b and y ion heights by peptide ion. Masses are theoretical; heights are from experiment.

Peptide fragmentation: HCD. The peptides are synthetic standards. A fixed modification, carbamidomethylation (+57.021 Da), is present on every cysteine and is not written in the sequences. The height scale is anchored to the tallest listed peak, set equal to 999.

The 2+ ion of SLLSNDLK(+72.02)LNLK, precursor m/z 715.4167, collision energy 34
147.113	212	y1
201.123	999	b2
260.197	156	y2
314.207	302	b3
374.240	322	y3
400.766	13	y6 2+
401.239	46	b4
487.324	394	y4
515.282	16	b5
630.309	124	b6
687.440	380	y5
743.393	80	b7
800.524	240	y6
915.551	212	y7
1029.594	301	y8
1116.626	741	y9
1229.710	262	y10

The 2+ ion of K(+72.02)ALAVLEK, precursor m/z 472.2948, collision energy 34
147.113	606	y1
272.160	495	b2
276.155	489	y2
385.245	587	b3
389.239	744	y3
456.282	197	b4
488.308	353	y4
555.350	186	b5
559.345	528	y5
668.434	27	b6
672.429	999	y6
743.466	736	y7

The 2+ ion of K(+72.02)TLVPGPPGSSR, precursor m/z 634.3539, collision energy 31
175.119	41	y1
262.151	11	y2
300.659	5	y6 2+
302.171	190	b2
377.696	33	y8 2+
406.204	9	y4
415.255	415	b3
427.230	12	y9 2+
503.257	20	y5
514.324	72	b4
600.310	30	y6
611.376	1	b5
657.331	26	y7
668.398	1	b6
754.384	999	y8
853.453	73	y9
966.537	84	y10
1067.584	23	y11

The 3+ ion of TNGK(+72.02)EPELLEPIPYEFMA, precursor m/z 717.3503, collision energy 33
216.098	86	b2
221.095	933	y2
273.119	94	b3
414.690	194	b7 2+
473.235	229	b4
527.774	161	b9 2+
602.278	818	b5
757.323	516	y6
828.373	814	b7
941.457	999	b8
967.459	137	y8
1054.542	320	b9
1183.584	533	b10
1393.721	419	b12

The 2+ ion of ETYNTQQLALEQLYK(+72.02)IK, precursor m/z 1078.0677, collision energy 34
147.113	649	y1
231.098	233	b2
260.197	351	y2
394.161	139	b3
460.313	999	y3
609.251	193	b5
623.376	853	y4
736.460	182	y5
864.519	310	y6
993.562	525	y7
1106.646	734	y8
1177.683	838	y9
1290.767	436	y10
1418.825	195	y11

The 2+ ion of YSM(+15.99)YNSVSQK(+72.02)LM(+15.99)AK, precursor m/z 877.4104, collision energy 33
147.113	209	y1
218.150	271	y2
251.103	119	b2
365.185	521	y3
398.138	514	b3
478.269	348	y4
561.201	91	b4
678.385	277	y5
806.444	163	y6
893.476	999	y7
992.544	426	y8
1079.577	486	y9
1193.620	509	y10
1356.683	304	y11

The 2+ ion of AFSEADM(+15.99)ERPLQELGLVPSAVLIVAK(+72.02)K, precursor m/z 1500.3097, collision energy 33
147.113	239	y1
347.229	989	y2
418.266	999	y3
517.334	635	y4
630.419	396	y5
743.503	161	y6
817.380	106	b14 2+
845.891	722	b15 2+
902.433	326	b16 2+
951.967	118	b17 2+
1053.431	285	b9
1097.693	650	y10
1196.761	182	y11
1803.858	149	b16
1902.927	537	b17

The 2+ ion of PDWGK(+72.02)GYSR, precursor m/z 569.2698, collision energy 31
175.119	368	y1
213.087	999	b2
262.151	84	y2
341.680	10	y5 2+
357.166	13	b6 2+
399.166	168	b3
456.188	68	b4
463.230	128	y7 2+
482.236	541	y4
656.304	53	b5
682.352	95	y5
739.373	778	y6
876.389	54	b7
925.453	885	y7
1040.480	693	y8

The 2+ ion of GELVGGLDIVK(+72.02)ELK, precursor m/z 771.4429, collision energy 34
147.113	67	y1
187.071	462	b2
260.197	65	y2
300.155	632	b3
389.239	75	y3
399.224	54	b4
456.245	65	b5
513.267	10	b6
572.335	6	y10 2+
589.356	269	y4
621.869	6	y11 2+
688.424	176	y5
801.508	129	y6
916.535	239	y7
1029.619	72	y8
1086.641	219	y9
1143.662	999	y10
1242.730	214	y11
1355.814	16	y12

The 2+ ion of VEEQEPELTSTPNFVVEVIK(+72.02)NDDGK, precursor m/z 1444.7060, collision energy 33
147.113	28	y1
204.134	177	y2
229.118	429	b2
319.161	191	y3
358.161	201	b3
434.188	195	y4
486.219	258	b4
548.231	556	y5
615.262	393	b5
712.315	63	b6
748.347	999	y6
841.357	70	b7
861.431	657	y7
954.441	116	b8
960.500	340	y8
1055.489	85	b9
1089.542	459	y9
1188.611	354	y10
1243.569	22	b11
1287.679	153	y11
1434.747	66	y12
1645.843	366	y14
1746.891	70	y15
1833.923	85	y16
1934.971	54	y17